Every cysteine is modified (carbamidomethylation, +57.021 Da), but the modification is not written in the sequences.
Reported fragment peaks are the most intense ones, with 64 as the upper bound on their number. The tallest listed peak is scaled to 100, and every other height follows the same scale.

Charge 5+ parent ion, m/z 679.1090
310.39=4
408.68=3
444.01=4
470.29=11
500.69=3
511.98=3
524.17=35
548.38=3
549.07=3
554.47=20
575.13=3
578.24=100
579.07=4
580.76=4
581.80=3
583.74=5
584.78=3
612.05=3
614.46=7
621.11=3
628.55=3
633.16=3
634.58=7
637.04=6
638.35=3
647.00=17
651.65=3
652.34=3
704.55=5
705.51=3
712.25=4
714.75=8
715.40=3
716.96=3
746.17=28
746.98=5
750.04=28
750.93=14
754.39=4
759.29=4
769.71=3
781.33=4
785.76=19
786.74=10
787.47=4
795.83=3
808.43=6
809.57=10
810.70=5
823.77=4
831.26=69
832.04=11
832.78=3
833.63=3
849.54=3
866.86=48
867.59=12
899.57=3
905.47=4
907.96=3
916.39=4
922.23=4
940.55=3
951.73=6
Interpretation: DSPEPGAGLGIGDM[Oxidation]AFEGDM[Oxidation]GAAGGDGELGSPLRR 0.35 / another sequence or form 0.65
Measured neutral mass: 3390.509 Da
Annotation: 578.24 -> y18^3+ | 831.26 -> b17^2+ | 866.86 -> y18^2+

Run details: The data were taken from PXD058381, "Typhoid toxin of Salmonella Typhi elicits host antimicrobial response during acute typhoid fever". The biological source of the sample is Homo sapiens. Enzymatic digestion was performed using trypsin. MS instrument: LTQ Orbitrap Elite | fragmentation: CID. The fragment scans are low resolution (about ±0.5 m/z).